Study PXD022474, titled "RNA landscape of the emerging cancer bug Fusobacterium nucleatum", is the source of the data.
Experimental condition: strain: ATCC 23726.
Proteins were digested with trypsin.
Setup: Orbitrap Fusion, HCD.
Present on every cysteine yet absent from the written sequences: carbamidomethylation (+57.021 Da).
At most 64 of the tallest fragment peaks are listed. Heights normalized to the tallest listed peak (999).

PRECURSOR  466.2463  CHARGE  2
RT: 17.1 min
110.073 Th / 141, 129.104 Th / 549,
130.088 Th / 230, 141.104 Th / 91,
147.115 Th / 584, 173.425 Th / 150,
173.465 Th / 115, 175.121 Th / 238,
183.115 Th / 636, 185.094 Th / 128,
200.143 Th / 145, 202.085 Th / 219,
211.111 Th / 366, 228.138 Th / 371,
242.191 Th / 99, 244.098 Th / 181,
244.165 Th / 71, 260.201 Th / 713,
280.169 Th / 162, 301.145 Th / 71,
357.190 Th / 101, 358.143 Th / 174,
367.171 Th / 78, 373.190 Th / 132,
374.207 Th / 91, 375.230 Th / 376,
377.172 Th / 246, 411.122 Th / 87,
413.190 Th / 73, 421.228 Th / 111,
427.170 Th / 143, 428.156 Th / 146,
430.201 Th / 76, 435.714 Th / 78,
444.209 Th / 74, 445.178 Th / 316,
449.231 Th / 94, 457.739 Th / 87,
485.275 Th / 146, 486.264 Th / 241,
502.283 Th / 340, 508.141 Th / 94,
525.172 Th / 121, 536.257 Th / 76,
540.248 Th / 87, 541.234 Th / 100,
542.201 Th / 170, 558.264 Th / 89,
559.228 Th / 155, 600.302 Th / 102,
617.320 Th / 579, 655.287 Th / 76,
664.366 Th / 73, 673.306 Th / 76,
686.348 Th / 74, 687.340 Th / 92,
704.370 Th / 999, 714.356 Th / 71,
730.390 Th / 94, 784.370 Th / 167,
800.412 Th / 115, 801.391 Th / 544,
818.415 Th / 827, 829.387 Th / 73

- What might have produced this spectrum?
  LNSNQDLK (very high, 99%)

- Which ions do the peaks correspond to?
  129.104: y1-H2O; 130.088: y1-NH3; 147.115: y1; 200.143: a2; 202.085: internal NS; 211.111: b2-NH3; 228.138: b2; 242.191: y2-H2O; 244.098: internal QD; 260.201: y2; 358.143: internal NQD; 375.230: y3; 445.178: internal SNQD; 457.739: prec-NH3++; 485.275: y4-H2O; 486.264: y4-NH3; 540.248: b5-NH3; 600.302: y5-NH3; 655.287: b6-NH3; 686.348: y6-H2O; 687.340: y6-NH3; 704.370: y6; 800.412: y7-H2O; 801.391: y7-NH3; 818.415: y7

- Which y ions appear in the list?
  y1, y2, y3, y6 and y7.

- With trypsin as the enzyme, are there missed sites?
  Missed cleavages: none.

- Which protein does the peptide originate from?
  Lipid-A-disaccharide synthase (lpxB, D5RAK6), residues 211 to 218.